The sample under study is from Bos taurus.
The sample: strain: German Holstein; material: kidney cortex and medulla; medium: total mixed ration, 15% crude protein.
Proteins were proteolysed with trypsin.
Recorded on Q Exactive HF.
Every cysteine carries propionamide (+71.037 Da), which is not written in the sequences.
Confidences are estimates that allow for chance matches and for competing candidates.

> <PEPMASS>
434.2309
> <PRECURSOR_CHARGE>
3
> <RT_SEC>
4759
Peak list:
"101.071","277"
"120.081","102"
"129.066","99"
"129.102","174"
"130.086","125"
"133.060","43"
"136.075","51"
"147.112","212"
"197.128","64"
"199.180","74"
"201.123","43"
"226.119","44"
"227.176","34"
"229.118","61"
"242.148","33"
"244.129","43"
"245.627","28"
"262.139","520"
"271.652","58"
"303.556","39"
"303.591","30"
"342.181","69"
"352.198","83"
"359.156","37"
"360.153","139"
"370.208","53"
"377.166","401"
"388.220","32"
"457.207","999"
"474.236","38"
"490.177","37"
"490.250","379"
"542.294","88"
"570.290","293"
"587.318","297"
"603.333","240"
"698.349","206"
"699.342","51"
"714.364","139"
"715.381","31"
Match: PPFDIQIIDDK
Estimated probability: 99%
From protein: Acyl-coenzyme A synthetase ACSM1, mitochondrial (ACSM1, Q9BEA2); Organism: Bos taurus; Cleavage: one end was not made by the enzyme; Residues whose order the peaks leave open: P1-F3
Fragment ions: imm Q 101.071 | imm F 120.081 | y1-H2O 129.102 | y1-NH3 130.086 | y1 147.112 | internal II-CO 199.180 | internal DI-CO 201.123 | internal II 227.176 | internal DI 229.118 | internal IQ 242.148 | y2-H2O 244.129 | y4++ 245.627 | y2 262.139 | b3 342.181 | y3-H2O 359.156 | internal PFD 360.153 | y3 377.166 | b4 457.207 | y4 490.250 | a5 542.294 | b5 570.290 | y5 603.333 | b6 698.349 | y6-NH3 714.364